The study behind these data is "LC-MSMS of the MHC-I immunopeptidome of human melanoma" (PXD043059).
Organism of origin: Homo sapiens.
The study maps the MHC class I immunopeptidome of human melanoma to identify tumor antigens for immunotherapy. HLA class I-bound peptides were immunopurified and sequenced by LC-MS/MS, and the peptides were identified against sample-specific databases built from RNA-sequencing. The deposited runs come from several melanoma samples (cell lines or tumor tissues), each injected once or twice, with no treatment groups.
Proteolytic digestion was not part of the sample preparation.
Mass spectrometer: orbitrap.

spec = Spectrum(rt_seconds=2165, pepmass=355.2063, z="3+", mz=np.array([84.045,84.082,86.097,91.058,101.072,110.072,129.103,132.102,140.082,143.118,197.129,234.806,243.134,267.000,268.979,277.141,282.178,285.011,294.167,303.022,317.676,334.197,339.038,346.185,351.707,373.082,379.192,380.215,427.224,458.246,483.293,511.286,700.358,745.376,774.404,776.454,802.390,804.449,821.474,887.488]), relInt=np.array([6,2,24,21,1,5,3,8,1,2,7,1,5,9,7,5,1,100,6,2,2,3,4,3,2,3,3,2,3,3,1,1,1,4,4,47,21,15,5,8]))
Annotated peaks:
- 84.045: imm Q-NH3
- 84.082: imm K-NH3
- 86.097: imm L/I
- 101.072: imm Q
- 110.072: imm H
- 132.102: y1
- 243.134: y2-NH3
- 277.141: b2-NH3
- 294.167: b2
- 317.676: b5^2
- 346.185: b6^2
- 458.246: b8-NH3^2
- 511.286: PKDGL internal
- 776.454: a7
- 804.449: b7
Proposed peptide: HRPKDGLQL [high]
Theoretical neutral mass: 1062.5934 Da | Error: +3.4 ppm | Backbone bonds with an ion: 5 of 8 | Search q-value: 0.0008 | Protein: Pentatricopeptide repeat-containing protein 1, mitochondrial (PTCD1, O75127) | Protein positions: 566-574 | Taxon: Homo sapiens | Measured neutral mass: 1062.597 Da